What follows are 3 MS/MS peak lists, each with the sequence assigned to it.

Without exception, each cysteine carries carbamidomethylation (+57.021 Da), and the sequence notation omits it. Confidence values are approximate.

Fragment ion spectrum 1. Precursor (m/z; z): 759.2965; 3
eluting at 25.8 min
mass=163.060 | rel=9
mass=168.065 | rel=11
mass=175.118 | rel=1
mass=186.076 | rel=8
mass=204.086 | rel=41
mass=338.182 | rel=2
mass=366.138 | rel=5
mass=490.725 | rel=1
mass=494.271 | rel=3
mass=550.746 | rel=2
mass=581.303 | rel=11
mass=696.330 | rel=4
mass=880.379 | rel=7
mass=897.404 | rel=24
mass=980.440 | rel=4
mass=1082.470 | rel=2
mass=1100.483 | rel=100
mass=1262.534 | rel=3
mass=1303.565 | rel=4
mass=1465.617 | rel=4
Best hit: SN[+1378.4757]DSGVYR
Posterior probability: 0.90
Peak annotations: y1 at 175.118, y2 at 338.182, y4 at 494.271, y5 at 581.303, y6 at 696.330, ox HexNAc-2H2O at 168.065, ox HexNAc-H2O at 186.076, ox HexNAc at 204.086, ox HexHexNAc at 366.138, Y1(2+) at 550.746, Y0 at 897.404, Y1 at 1100.483, Y2 at 1303.565, Y3 at 1465.617

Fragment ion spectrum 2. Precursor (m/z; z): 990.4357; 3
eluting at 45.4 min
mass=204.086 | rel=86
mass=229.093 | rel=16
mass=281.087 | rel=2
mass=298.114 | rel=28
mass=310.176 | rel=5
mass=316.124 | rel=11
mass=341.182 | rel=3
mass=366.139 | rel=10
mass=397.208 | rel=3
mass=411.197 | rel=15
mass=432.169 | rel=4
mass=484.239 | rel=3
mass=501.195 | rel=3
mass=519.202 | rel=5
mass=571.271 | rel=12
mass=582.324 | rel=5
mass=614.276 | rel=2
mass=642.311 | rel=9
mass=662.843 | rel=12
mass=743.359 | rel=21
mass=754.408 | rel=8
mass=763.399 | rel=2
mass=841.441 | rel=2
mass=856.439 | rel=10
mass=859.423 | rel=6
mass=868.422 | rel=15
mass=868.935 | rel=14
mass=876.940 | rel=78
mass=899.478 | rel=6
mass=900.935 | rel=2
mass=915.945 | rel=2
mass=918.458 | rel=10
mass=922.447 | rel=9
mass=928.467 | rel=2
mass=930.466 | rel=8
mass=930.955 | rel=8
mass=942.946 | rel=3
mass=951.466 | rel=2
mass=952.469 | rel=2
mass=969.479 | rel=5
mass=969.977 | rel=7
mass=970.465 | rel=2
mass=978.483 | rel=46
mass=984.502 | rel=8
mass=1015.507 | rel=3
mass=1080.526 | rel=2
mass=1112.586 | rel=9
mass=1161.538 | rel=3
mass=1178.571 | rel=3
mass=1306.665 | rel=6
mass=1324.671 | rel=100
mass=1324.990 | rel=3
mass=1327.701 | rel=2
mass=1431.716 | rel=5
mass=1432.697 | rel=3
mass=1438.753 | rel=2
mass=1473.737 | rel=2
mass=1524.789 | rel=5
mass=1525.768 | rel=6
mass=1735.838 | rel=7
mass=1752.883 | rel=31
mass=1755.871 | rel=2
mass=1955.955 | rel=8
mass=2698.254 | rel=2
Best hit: N[+1216.4229]NSIPDKQITASSSYK
Posterior probability: 0.90
Peak annotations: y2 at 310.176, y3 at 397.208, y4 at 484.239, y5 at 571.271, y6 at 642.311, y7 at 743.359, y8 at 856.439, y9 at 984.502, y10 at 1112.586, y12 at 1324.671, y12(2+) at 662.843, y14 at 1524.789, b2 at 229.093, b3 at 316.124, y12-H2O at 1306.665, b3-H2O at 298.114, b4-H2O at 411.197, ox HexNAc at 204.086, ox HexHexNAc at 366.139, Y0(2+) at 876.940, Y1(2+) at 978.483, Y0 at 1752.883, Y1 at 1955.955, int(PDK) at 341.182, int(PDKQI) at 582.324

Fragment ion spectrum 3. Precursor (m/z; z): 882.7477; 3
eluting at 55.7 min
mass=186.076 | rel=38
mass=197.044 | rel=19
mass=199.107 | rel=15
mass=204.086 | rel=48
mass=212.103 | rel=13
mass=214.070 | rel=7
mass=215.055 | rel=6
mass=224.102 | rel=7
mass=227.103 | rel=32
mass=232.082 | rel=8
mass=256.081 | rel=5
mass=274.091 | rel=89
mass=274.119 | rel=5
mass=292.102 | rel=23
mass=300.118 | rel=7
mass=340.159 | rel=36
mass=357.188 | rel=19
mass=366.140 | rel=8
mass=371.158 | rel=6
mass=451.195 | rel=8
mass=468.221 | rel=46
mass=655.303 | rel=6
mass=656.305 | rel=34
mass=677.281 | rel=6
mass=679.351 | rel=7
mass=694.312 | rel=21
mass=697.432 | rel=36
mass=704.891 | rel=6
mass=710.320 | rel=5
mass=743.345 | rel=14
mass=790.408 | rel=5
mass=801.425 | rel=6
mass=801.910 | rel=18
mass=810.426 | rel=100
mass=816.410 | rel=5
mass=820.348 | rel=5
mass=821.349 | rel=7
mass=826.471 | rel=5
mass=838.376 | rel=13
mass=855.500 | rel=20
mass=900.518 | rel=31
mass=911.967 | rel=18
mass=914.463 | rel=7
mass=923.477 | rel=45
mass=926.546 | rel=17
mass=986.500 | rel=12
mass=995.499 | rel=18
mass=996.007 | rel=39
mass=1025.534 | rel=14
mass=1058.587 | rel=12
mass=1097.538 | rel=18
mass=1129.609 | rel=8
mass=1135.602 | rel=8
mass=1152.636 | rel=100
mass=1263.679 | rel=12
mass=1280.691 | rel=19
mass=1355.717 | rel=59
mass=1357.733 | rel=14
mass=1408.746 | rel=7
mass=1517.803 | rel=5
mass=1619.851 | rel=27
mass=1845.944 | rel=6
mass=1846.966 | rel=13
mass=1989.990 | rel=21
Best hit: GSPEPNQQPEAGTPSLRPK and O-linked sugar of composition HexNAc1Hex1NeuAc1 (+656.228 Da), position not fixed by the fragments
Posterior probability: 0.90
Peak annotations: y6 at 697.432, y8 at 855.500, y9 at 926.546, y11 at 1152.636, y12 at 1280.691, y13 at 1408.746, y13(2+) at 704.891, y15 at 1619.851, y15(2+) at 810.426, y17 at 1845.944, y17(2+) at 923.477, b4 at 371.158, b7 at 710.320, b8 at 838.376, y11-NH3 at 1135.602, y12-NH3 at 1263.679, y15-H2O(2+) at 801.425, y15-NH3(2+) at 801.910, y17-H2O(2+) at 914.463, b3-H2O at 224.102, b8-H2O at 820.348, b8-NH3 at 821.349, ox HexNAc-H2O at 186.076, ox HexNAc at 204.086, ox NeuAc-H2O at 274.091, ox NeuAc at 292.102, ox HexHexNAc at 366.140, Y0(2+) at 995.499, Y0 at 1989.990, int(TP) at 199.107, int(PN) at 212.103, int(PE) at 227.103, int(PNQ) at 340.159, int(PNQQ) at 468.221, int(PEPNQQ) at 694.312, Y0(2+) 13C at 996.007

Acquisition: The sample was prepared from Homo sapiens. Sample details: material: cartilage tissue; clinical group: osteoarthritis; extract: tryptic peptide digest. Protein digestion was performed with trypsin. Spectra from Q Exactive, fragmentation method HCD.